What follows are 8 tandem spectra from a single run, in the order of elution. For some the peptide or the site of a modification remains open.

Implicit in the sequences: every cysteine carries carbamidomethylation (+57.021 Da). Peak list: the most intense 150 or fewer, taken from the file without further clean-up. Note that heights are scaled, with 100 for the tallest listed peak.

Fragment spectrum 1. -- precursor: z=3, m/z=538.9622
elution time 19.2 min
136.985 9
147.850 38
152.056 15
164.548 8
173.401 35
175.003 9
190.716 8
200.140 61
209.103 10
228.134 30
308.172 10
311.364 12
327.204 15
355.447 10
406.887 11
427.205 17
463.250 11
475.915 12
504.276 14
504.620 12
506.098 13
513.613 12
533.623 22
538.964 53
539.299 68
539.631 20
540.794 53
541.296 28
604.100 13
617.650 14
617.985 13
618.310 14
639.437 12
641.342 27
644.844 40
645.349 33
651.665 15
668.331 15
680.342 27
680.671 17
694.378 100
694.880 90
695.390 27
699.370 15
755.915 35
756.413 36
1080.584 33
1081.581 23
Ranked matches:
- NLVAHPDKVTIHDR: very likely
Modified residues: none | Precursor mass error: +0.6 ppm | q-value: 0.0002
Labelled peaks: 200.140 = a2, 209.103 = int(AH), 228.134 = b2, 308.172 = b6-NH3 2+, 327.204 = b3, 427.205 = y3, 538.964 = prec 3+, 539.299 = prec 3+ isotope, 539.631 = prec 3+ 2nd isotope, 540.794 = y9 2+, 541.296 = int(PDKVT), 641.342 = y5, 644.844 = y11 2+, 645.349 = y11 2+ isotope, 694.378 = y12 2+, 694.880 = y12 2+ isotope, 1080.584 = y9, 1081.581 = y9 isotope

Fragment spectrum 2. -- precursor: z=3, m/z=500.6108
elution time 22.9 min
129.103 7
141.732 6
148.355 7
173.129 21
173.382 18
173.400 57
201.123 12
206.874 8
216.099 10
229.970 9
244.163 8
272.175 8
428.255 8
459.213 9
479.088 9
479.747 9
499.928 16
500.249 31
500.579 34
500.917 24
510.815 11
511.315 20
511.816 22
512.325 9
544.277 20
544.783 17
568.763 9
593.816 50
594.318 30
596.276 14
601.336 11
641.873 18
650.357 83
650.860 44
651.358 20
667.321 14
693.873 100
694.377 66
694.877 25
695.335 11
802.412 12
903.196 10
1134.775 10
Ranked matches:
- ISIVERPVTNESR: very likely
Modified residues: none | Precursor mass error: +0.1 ppm | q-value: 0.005
Labelled peaks: 173.129 = a2, 201.123 = b2, 216.099 = int(TN), 544.277 = y9 2+, 544.783 = y9 2+ isotope, 593.816 = y10 2+, 594.318 = y10 2+ isotope, 650.357 = y11 2+, 650.860 = y11 2+ isotope, 651.358 = y11 2+ 2nd isotope, 693.873 = y12 2+, 694.377 = y12 2+ isotope, 694.877 = y12 2+ 2nd isotope, 802.412 = y7

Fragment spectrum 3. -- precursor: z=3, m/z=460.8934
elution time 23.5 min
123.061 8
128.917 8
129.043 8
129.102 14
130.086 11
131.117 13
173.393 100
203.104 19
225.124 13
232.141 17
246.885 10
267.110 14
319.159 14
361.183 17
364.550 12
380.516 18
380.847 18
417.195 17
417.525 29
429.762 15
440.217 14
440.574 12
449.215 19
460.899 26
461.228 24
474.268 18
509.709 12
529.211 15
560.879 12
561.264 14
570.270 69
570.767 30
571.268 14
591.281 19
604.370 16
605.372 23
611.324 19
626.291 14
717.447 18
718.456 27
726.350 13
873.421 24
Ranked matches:
- LQHEFDHLEGR: near certain
Modified residues: none | Precursor mass error: +0.1 ppm | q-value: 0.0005
Labelled peaks: 225.124 = b2-NH3, 232.141 = y2, 319.159 = b5-H2O 2+, 361.183 = y3, 474.268 = y4, 561.264 = y9-H2O 2+, 570.270 = y9 2+, 570.767 = y9 2+ isotope, 571.268 = y9 2+ 2nd isotope, 611.324 = y5, 726.350 = y6, 873.421 = y7

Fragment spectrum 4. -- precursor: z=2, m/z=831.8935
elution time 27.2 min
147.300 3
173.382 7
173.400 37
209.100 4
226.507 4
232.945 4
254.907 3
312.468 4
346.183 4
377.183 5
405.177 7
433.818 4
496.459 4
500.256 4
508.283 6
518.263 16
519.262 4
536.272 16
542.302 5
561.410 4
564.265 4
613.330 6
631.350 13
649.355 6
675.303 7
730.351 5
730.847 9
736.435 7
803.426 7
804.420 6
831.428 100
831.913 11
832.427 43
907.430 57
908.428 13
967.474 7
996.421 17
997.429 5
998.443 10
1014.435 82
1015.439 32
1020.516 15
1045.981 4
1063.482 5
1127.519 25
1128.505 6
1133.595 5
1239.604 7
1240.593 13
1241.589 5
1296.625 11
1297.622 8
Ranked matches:
- TASYLLPDGCP[Oxidation]NPNK: long shot
- TASYLLPDGCPNP[Oxidation]NK: long shot
- TASYLLP[Oxidation]DGCPNPNK: long shot
Labelled peaks, assuming the first: 405.177 = b4-H2O, 518.263 = b5-H2O, 519.262 = b5-H2O isotope, 536.272 = b5, 564.265 = y10 2+, 631.350 = b6-H2O, 649.355 = b6, 996.421 = y9-H2O, 997.429 = y9-H2O isotope, 1014.435 = y9, 1015.439 = y9 isotope, 1127.519 = y10, 1240.593 = y11, 1241.589 = y11 isotope

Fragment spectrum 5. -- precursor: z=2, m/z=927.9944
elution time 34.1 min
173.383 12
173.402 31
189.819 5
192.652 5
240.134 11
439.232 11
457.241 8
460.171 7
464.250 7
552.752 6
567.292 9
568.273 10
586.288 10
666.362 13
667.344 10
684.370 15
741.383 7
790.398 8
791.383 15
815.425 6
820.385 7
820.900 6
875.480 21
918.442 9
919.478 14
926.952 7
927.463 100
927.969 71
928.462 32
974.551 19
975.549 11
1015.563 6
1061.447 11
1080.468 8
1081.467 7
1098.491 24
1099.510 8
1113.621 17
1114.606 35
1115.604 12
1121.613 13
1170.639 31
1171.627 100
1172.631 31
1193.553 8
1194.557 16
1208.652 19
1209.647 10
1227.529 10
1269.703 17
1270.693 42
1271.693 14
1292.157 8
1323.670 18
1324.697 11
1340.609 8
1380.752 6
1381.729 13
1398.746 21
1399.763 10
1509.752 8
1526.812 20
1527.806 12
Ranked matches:
- GTVAGAQVGPLIDQ[Deamidated]DALTK: likely
Labelled peaks: 240.134 = b3-H2O, 439.232 = b6-H2O, 457.241 = b6, 567.292 = b7-H2O, 568.273 = b7-NH3, 666.362 = b8-H2O, 667.344 = b8-NH3, 684.370 = b8, 741.383 = b9, 791.383 = y7, 919.478 = prec-NH3 2+, 1114.606 = y10, 1115.604 = y10 isotope, 1171.627 = y11, 1172.631 = y11 isotope, 1270.693 = y12, 1271.693 = y12 isotope, 1380.752 = y13-H2O, 1381.729 = y13-NH3, 1398.746 = y13, 1526.812 = y15, 1527.806 = y15 isotope

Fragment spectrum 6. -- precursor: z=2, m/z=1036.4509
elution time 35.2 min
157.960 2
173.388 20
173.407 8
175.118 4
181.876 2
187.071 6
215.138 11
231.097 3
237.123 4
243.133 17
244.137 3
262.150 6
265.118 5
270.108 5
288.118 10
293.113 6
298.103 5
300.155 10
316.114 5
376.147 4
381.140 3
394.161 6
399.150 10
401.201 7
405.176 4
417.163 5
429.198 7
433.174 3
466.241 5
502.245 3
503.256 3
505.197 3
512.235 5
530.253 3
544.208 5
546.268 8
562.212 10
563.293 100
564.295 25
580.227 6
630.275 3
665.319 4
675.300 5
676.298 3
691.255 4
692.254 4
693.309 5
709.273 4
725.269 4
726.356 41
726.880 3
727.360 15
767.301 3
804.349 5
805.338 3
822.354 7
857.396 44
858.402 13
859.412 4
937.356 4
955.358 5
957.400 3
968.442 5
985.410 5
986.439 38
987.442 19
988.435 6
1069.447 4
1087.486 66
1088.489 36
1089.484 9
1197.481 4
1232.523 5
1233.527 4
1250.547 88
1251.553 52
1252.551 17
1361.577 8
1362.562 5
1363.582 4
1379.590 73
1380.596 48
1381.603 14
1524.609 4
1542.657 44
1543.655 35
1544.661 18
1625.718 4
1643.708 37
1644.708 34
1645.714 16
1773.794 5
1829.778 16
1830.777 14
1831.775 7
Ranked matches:
- IEGETYEYTEMYPGFSR: near certain
Modified residues: none | Precursor mass error: -0.4 ppm | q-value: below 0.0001
Labelled peaks: 175.118 = y1, 187.071 = int(EG), 215.138 = a2, 231.097 = int(ET), 237.123 = int(TY-CO), 243.133 = b2, 244.137 = b2 isotope, 262.150 = y2, 265.118 = int(TY), 270.108 = int(GET-H2O), 288.118 = int(GET), 293.113 = int(YE), 298.103 = int(EGE-H2O), 300.155 = b3, 316.114 = int(EGE), 376.147 = int(ETY-H2O), 394.161 = int(ETY), 401.201 = a4, 417.163 = int(EGET), 429.198 = b4, 466.241 = y4, 512.235 = b5-H2O, 546.268 = y5-NH3, 563.293 = y5, 564.295 = y5 isotope, 675.300 = b6-H2O, 676.298 = b6-H2O isotope, 693.309 = b6, 726.356 = y6, 727.360 = y6 isotope, 804.349 = b7-H2O, 822.354 = b7, 857.396 = y7, 858.402 = y7 isotope, 859.412 = y7 2nd isotope, 985.410 = b8, 986.439 = y8, 987.442 = y8 isotope, 1087.486 = y9, 1088.489 = y9 isotope, 1089.484 = y9 2nd isotope, 1197.481 = b10-H2O, 1250.547 = y10, 1251.553 = y10 isotope, 1252.551 = y10 2nd isotope, 1361.577 = y11-H2O, 1362.562 = y11-NH3, 1379.590 = y11, 1380.596 = y11 isotope, 1381.603 = y11 2nd isotope, 1542.657 = y12, 1543.655 = y12 isotope, 1544.661 = y12 2nd isotope, 1643.708 = y13, 1644.708 = y13 isotope, 1645.714 = y13 2nd isotope, 1829.778 = y15, 1830.777 = y15 isotope, 1831.775 = y15 2nd isotope

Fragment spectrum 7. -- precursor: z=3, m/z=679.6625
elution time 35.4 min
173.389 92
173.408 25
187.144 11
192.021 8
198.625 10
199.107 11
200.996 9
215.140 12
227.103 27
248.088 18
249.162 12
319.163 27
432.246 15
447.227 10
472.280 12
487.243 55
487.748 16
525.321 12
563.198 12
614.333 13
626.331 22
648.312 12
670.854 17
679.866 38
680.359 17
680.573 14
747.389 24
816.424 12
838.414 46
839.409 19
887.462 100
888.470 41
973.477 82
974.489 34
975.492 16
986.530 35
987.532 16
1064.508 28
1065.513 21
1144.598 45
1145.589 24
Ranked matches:
- HIFLDPDPEPEVSWQ[Deamidated]AR: very likely
Modified residues: deamidation on Q15 | Precursor mass error: +0.8 ppm | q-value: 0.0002
Labelled peaks: 487.243 = y8 2+, 487.748 = y8 2+ isotope, 626.331 = b5, 648.312 = y5, 838.414 = b7, 839.409 = b7 isotope, 973.477 = y8, 974.489 = y8 isotope, 975.492 = y8 2nd isotope, 1064.508 = b9, 1065.513 = b9 isotope

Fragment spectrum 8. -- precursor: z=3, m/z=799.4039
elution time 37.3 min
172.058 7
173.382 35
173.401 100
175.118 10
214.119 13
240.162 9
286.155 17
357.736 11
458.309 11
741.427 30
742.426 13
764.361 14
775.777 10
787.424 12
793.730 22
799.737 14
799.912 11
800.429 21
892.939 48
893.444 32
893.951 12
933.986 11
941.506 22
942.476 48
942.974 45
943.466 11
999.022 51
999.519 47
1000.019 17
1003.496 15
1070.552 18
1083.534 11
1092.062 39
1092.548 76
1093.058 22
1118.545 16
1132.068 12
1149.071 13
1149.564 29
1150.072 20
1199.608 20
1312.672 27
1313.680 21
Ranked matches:
- VNGELVDISHTLDSQ[Deamidated]DDVALVR: very likely
Modified residues: deamidation on Q15 | Precursor mass error: +1.3 ppm | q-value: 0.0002
Labelled peaks: 175.118 = y1, 214.119 = b2, 458.309 = y4, 787.424 = y7, 793.730 = prec-NH3 3+, 892.939 = y16 2+, 893.444 = y16 2+ isotope, 893.951 = y16 2+ 2nd isotope, 942.476 = y17 2+, 942.974 = y17 2+ isotope, 999.022 = y18 2+, 999.519 = y18 2+ isotope, 1000.019 = y18 2+ 2nd isotope, 1003.496 = y9, 1083.534 = y20-NH3 2+, 1092.062 = y20 2+, 1118.545 = y10, 1149.071 = y21 2+, 1149.564 = y21 2+ isotope, 1150.072 = y21 2+ 2nd isotope

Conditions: The sample was obtained from Ferrimicrobium acidiphilum DSM 19497. Cells lysed in 1% SDS with sonication, reduced with TCEP, alkylated with iodoacetamide, chloroform-methanol precipitated, trypsin digested, SepPak cleaned, basic reverse phase fractionated into 12 fractions; nano C18 LC on Orbitrap Fusion, DDA HCD. Conditions of this sample: run type: fraction series; strain: DSM 19497; material: cells; fraction: basic reverse phase fraction 07. The digest was prepared with trypsin. The spectra come from Orbitrap Fusion, and fragmentation was by HCD.